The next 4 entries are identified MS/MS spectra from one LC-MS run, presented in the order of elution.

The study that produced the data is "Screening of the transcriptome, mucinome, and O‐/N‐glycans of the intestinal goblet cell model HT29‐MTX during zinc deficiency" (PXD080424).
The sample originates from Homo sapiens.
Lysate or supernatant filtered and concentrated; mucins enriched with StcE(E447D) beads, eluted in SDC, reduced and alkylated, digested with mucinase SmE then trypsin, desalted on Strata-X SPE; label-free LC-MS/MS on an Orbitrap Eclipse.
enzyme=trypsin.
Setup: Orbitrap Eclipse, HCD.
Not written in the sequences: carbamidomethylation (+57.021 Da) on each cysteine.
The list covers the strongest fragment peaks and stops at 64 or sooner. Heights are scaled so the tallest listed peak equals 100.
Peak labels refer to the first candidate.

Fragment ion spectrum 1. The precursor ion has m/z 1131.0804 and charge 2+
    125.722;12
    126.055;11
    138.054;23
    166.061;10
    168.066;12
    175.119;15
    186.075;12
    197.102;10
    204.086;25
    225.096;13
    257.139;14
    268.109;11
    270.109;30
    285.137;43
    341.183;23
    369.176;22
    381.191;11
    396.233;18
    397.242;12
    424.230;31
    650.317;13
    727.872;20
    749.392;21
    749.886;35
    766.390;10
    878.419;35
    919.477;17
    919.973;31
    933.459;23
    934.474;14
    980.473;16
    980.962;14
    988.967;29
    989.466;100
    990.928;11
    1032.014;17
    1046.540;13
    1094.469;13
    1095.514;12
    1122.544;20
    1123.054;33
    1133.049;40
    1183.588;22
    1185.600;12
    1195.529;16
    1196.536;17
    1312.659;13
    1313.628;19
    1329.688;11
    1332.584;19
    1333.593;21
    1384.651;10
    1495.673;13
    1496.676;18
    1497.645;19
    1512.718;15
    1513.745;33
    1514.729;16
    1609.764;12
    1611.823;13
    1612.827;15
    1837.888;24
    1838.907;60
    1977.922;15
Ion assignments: {"y1+ +R": 175.119, "y8+": 933.459, "y9+ +L": 1046.540, "y10+ +H": 1183.588, "y11+ +E": 1312.659, "y14+ +VSI": 1611.823, "y16+ +PE": 1837.888, "y16++": 919.477, "b4+": 424.230, "b6+ +PE": 650.317, "b7+ +V": 749.392, "b15+": 1612.827, "a4+": 396.233, "p-NH3++": 1122.544, "y16++ isotope": 919.973, "p-NH3++ isotope": 1123.054}
ID: AKSHPEVSIEHLGQVVQCSR
Chance of being right: 90%
Alternatives: none found
Mods: only the fixed ones
Neutral mass: 2260.146 Da

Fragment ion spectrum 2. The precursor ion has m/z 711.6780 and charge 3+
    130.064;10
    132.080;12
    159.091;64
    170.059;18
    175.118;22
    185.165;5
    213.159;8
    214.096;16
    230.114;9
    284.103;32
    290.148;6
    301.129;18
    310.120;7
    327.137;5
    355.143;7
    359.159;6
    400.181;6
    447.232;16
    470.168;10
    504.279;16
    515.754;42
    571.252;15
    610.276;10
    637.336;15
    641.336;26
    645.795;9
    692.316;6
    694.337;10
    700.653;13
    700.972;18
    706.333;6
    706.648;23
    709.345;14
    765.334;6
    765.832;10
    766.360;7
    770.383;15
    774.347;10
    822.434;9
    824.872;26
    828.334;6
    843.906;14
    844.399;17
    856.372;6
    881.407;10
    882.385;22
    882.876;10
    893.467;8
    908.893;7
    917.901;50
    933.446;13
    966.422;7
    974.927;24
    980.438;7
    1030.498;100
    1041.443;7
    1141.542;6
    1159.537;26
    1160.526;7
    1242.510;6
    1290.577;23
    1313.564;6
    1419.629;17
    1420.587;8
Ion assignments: {"y1+ +R": 175.118, "y4+ +ANS": 447.232, "y11++": 637.336, "b10++": 694.337, "b13++ +ALD": 843.906, "W immonium": 159.091}
ID: WREEQMERLEALDANSR
Chance of being right: 90%
Alternatives: none found
Mods: none
Neutral mass: 2132.012 Da

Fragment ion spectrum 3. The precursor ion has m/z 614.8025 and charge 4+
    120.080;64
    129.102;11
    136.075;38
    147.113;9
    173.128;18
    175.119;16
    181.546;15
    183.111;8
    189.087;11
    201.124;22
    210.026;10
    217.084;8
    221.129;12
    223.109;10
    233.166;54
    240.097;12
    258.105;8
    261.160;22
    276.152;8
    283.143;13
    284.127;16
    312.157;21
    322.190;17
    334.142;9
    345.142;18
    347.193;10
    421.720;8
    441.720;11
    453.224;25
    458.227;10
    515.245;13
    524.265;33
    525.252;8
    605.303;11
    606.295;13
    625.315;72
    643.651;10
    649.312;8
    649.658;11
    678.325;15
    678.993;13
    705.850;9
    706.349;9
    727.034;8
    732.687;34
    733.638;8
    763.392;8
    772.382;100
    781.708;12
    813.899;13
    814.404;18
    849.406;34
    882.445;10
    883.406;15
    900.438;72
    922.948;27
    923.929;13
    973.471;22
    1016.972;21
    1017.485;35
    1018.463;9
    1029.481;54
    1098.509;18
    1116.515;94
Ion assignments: {"y1+ +K": 147.113, "y2+ +E": 276.152, "y8+": 882.445, "y8++": 441.720, "y12++": 705.850, "y14++ +TD": 813.899, "y15++ +A": 849.406, "y16++ +F": 922.948, "y17++ +T": 973.471, "y17+++": 649.312, "y18++ +S": 1016.972, "y18+++": 678.325, "y19++ +Y": 1098.509, "y19+++": 732.687, "y20+++ +F": 781.708, "b2+ +LF": 261.160, "y1-H2O+": 129.102, "b16-NH3++": 923.929, "a2+": 233.166, "F immonium": 120.080, "Y immonium": 136.075, "y12++ isotope": 706.349, "y14++ isotope": 814.404}
ID: LFYSTFATDDRKEGMTAFVEK
Chance of being right: 99%
Alternatives: none found
Mods: none
Neutral mass: 2455.181 Da

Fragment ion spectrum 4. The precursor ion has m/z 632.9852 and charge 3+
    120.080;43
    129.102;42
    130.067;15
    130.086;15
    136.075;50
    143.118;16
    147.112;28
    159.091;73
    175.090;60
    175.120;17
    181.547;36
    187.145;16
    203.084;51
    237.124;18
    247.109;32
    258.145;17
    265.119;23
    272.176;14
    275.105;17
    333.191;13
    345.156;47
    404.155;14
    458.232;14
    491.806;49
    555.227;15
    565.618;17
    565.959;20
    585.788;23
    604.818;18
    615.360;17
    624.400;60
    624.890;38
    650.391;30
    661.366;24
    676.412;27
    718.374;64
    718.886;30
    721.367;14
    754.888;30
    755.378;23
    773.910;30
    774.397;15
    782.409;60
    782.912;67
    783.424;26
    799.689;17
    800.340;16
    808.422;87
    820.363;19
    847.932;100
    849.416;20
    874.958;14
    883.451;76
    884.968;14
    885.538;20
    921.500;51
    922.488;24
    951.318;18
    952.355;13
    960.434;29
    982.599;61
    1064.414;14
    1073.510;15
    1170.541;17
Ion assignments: {"y1+ +K": 147.112, "y10++": 604.818, "y11++ +L": 661.366, "y12++ +N": 718.374, "y13++ +Q": 782.409, "y14++ +M": 847.932, "y15++ +A": 883.451, "b2+ +MA": 203.084, "y1-H2O+": 129.102, "y1-NH3+": 130.086, "y2-H2O+": 258.145, "y2-NH3++": 130.067, "y13-NH3++": 773.910, "b10-NH3+": 1170.541, "a2+": 175.090, "Y immonium": 136.075, "y13++ isotope": 782.912}
ID: MAMQNLNDRLASYLEK
Chance of being right: 90%
Alternatives: none found
Mods: none
Neutral mass: 1895.934 Da